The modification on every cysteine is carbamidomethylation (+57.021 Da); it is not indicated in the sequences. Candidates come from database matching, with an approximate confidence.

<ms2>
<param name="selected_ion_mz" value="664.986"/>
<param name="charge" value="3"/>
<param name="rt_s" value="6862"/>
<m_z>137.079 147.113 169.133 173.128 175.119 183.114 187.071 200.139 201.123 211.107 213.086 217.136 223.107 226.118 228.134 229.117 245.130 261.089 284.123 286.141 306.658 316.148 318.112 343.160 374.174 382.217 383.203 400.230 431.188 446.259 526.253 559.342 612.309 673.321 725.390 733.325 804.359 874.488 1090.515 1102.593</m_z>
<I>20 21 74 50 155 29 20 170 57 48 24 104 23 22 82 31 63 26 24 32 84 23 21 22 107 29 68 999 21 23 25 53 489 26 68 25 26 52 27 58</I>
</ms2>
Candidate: IMELMDAVDSYIPDPQR (99%)
Theoretical neutral mass: 1991.9332 Da | Neutral mass: 1991.936 Da | Order taken from the database: I1-M2, L4-D6, D9-Y11, P13-D14, P15-Q16
Assigned peaks:
m/z 175.119: y1
m/z 400.230: y3
m/z 612.309: y5
m/z 306.658: y5(2+)
m/z 725.390: y6
m/z 1090.515: y9
m/z 245.130: b2
m/z 374.174: b3
m/z 733.325: b6
m/z 804.359: b7
m/z 382.217: y3-H2O
m/z 383.203: y3-NH3
m/z 217.136: a2
m/z 187.071: DA internal
m/z 213.086: PD internal
m/z 226.118: PQ internal
m/z 261.089: ME internal
m/z 286.141: DAV internal
m/z 318.112: MDA internal
m/z 431.188: LMDA internal

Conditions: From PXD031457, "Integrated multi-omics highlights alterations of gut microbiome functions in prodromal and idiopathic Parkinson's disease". Sample conditions: organism: human gut metagenome; material: feces. The digestion used trypsin. These spectra were measured on Q Exactive HF.